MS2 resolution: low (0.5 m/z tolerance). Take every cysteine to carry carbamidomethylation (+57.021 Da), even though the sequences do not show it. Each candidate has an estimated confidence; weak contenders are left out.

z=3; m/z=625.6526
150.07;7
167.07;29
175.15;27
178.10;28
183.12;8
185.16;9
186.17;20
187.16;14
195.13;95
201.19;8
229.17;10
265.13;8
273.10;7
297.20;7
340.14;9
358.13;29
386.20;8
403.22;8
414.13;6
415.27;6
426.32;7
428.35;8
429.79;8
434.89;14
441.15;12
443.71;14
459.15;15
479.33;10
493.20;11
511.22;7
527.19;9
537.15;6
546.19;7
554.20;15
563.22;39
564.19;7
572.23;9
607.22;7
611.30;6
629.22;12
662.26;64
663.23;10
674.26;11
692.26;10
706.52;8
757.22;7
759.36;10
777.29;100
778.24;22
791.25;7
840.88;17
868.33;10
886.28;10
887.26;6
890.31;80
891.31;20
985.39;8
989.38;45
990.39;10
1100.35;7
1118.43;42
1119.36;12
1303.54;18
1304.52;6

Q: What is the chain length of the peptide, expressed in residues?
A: A total of 16 residues.

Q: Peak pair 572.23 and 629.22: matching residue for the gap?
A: A difference of 56.99 is observed; it matches glycine (G), residue mass 57.02.

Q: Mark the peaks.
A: 175.15 -> y1 +R, 403.22 -> y3 +LD, 563.22 -> y4 +C, 662.26 -> y5 +V, 777.29 -> y6 +D, 890.31 -> y7 +I, 989.38 -> y8 +V, 1118.43 -> y9 +E, 1303.54 -> y11 +GK, 840.88 -> y14^2+ +YTI, 195.13 -> b2 +GH, 358.13 -> b3 +Y, 459.15 -> b4 +T, 572.23 -> b5 +I, 629.22 -> b6 +G, 757.22 -> b7 +K, 886.28 -> b8 +E, 443.71 -> b8^2+, 985.39 -> b9 +V, 493.20 -> b9^2+, 607.22 -> b11^2+ +ID, 273.10 -> y2-NH3, 386.20 -> y3-NH3, 546.19 -> y4-NH3, 340.14 -> b3-H2O, 441.15 -> b4-H2O, 554.20 -> b5-H2O, 611.30 -> b6-H2O, 868.33 -> b8-H2O, 434.89 -> b8-H2O^2+, 167.07 -> a2, 759.36 -> y13^2+ or y6-H2O, 564.19 -> y4 M+1, 663.23 -> y5 M+1, 778.24 -> y6 M+1, 887.26 -> b8 M+1, 891.31 -> y7 M+1, 990.39 -> y8 M+1, 1119.36 -> y9 M+1, 1304.52 -> y11 M+1

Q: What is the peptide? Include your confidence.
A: GHYTIGKEVIDVCLDR, firm

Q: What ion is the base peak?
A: The peak at m/z 777.29 belongs to y6, i.e. the last 6 residues (DVCLDR), charge 1+.

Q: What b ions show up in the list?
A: b2, b3, b4, b5, b6, b7, b8, b9 and b11.

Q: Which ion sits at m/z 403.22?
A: At m/z 403.22: y3, corresponding to the last 3 residues (LDR), charge 1+.

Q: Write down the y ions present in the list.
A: y1, y3, y4, y5, y6, y7, y8, y9, y11 and y14.